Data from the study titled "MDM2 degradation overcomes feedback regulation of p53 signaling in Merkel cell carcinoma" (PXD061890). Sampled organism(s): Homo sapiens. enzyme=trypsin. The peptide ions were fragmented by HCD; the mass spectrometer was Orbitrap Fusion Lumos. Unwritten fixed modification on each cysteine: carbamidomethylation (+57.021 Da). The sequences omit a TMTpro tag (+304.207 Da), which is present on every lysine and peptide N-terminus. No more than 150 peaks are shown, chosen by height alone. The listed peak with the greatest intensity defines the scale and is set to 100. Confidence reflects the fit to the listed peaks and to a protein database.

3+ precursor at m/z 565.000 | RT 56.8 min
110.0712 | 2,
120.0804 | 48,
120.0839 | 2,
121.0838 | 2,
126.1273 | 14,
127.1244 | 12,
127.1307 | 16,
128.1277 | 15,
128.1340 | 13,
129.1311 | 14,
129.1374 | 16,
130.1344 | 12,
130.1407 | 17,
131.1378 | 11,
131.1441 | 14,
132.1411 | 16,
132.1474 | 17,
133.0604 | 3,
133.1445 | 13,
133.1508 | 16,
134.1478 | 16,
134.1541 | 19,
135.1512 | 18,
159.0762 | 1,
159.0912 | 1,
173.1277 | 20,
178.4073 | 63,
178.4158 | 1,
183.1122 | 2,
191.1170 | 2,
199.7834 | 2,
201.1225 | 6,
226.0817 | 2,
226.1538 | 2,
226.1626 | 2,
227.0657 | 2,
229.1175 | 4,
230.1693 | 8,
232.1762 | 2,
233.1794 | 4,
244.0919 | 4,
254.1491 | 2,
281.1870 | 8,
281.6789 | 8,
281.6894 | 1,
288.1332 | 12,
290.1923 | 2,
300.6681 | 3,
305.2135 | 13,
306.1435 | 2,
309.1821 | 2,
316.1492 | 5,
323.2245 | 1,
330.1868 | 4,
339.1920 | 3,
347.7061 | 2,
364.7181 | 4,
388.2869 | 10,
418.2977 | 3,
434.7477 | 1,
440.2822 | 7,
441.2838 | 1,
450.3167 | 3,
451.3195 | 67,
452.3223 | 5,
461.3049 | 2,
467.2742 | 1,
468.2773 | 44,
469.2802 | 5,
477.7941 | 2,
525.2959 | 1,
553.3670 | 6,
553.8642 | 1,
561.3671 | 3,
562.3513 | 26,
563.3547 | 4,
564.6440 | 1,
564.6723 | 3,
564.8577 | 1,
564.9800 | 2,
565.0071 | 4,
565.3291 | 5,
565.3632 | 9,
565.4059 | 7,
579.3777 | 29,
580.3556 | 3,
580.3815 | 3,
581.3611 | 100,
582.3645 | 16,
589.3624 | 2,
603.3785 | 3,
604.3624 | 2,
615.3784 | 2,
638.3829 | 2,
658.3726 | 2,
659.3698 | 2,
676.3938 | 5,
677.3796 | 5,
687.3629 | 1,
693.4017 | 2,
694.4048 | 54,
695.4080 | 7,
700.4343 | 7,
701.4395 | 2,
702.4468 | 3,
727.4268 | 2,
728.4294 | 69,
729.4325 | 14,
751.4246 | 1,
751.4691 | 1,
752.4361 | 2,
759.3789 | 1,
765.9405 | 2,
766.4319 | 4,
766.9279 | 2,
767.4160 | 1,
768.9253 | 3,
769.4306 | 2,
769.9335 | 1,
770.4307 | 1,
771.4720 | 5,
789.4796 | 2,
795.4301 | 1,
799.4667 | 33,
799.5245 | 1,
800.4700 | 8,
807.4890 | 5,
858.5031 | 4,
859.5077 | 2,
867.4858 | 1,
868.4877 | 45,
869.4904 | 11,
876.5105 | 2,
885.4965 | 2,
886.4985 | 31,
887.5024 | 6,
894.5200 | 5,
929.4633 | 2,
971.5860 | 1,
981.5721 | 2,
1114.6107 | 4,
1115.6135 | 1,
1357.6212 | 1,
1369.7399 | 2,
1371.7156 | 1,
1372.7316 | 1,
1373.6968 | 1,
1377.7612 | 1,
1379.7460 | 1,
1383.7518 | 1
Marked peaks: 120.08 = immonium F, 121.08 = immonium F M+1, 126.13 = reporter ion, 127.12 = reporter ion, 127.13 = reporter ion, 128.13 = reporter ion, 128.13 = reporter ion, 129.13 = reporter ion, 129.14 = reporter ion, 130.13 = reporter ion, 130.14 = reporter ion, 131.14 = reporter ion, 131.14 = reporter ion, 132.14 = reporter ion, 132.15 = reporter ion, 133.14 = reporter ion, 133.15 = reporter ion, 134.15 = reporter ion, 134.15 = reporter ion, 135.15 = reporter ion, 159.08 = int. AS, 173.13 = int. SL-CO, 183.11 = int. SL-H2O, 201.12 = int. SL, 226.16 = y1²⁺, 229.12 = int. LD, 244.09 = int. DQ, 281.68 = y2-NH3²⁺, 288.13 = int. FAS-H2O, 290.19 = y2²⁺, 305.21 = tag ion, 306.14 = int. FAS, 316.15 = int. SLD, 339.19 = y3-NH3²⁺, 347.71 = y3²⁺, 440.28 = a1, 441.28 = a1 M+1, 451.32 = y1, 452.32 = y1 M+1, 468.28 = b1, 469.28 = b1 M+1, 553.37 = a2, 561.37 = y2-H2O, 562.35 = y2-NH3, 563.35 = y2-NH3 M+1, 579.38 = y2, 580.38 = y2 M+1, 581.36 = b2, 582.36 = b2 M+1, 676.39 = y3-H2O, 677.38 = y3-NH3, 694.40 = y3, 695.41 = y3 M+1, 700.43 = a3, 701.44 = a3 M+1, 728.43 = b3, 729.43 = b3 M+1, 771.47 = a4, 789.48 = y4-H2O, 799.47 = b4, 800.47 = b4 M+1, 807.49 = y4, 858.50 = a5, 859.51 = a5 M+1, 868.49 = b5-H2O, 869.49 = b5-H2O M+1, 876.51 = y5-H2O, 886.50 = b5, 887.50 = b5 M+1, 894.52 = y5, 981.57 = b6-H2O, 1114.61 = b7, 1115.61 = b7 M+1
Peptide: YIFASLDQK
ID confidence: 99%
Formula: C67[13C]14H127N13[15N]4O21; Share of listed intensity explained: 81%; Bonds covered: 8 of 8; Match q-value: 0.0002; Source protein: A-kinase anchor protein 13 (AKAP13, Q12802); Location: 2269-2277; Precursor neutral mass: 1691.978 Da